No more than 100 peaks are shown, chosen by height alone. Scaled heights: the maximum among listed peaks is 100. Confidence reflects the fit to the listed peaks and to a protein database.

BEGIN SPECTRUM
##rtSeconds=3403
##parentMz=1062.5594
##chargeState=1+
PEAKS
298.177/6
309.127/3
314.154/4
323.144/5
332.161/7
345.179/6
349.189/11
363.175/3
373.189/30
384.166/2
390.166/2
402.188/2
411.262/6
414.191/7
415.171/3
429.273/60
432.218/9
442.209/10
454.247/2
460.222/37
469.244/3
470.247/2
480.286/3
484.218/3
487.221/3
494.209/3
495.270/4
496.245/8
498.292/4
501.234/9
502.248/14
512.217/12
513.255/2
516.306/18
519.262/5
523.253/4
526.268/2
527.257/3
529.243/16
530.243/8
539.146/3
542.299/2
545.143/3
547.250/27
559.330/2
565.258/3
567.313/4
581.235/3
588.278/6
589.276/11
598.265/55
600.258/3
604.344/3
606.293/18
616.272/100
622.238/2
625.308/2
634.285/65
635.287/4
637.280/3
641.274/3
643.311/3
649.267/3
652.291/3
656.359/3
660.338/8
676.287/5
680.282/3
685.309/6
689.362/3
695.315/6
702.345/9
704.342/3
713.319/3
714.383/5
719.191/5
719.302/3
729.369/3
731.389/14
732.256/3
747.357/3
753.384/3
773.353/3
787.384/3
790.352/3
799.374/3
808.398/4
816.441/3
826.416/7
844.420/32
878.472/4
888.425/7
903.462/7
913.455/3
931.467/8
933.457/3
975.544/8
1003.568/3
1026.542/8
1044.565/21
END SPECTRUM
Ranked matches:
* SPFQSSPLSL: 0.99
Mods: none | Mass error: +12.0 ppm | Backbone bonds with an ion: 8 of 9 | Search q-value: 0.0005 | From protein: Sterol regulatory element-binding protein 1 (SREBF1, P36956) | Location: 434-443 | Residues the ladder does not order: P7-L8
Peak labels: internal-SPL (298.177), b3 (332.161), internal-PFQ (373.189), y4-18 (411.262), y4 (429.273), b4 (460.222), y5-18 (498.292), y5 (516.306), a5 (519.262), b5-18 (529.243), b5-18 M+1 (530.243), b5 (547.250), a6 (606.293), b6-18 (616.272), b6 (634.285), b6 M+1 (635.287), b7-18 (713.319), y7-17 (714.383), y7 (731.389), a8 (816.441), b8-18 (826.416), b8 (844.420), y8 (878.472), a9 (903.462), b9-18 (913.455), b9 (931.467), y9 (975.544), parent-18 (1044.565)

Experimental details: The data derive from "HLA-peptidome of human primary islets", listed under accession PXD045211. Sample source (organism): Homo sapiens. Recorded for this sample: material: pancreatic islets; clinical group: non-diabetic donor; treatment: none (untreated); extract: HLA class I-bound peptides (W6/32 immunoprecipitation). The spectra come from peptides that were not subjected to protease digestion. For these measurements the instrument was timsTOF SCP.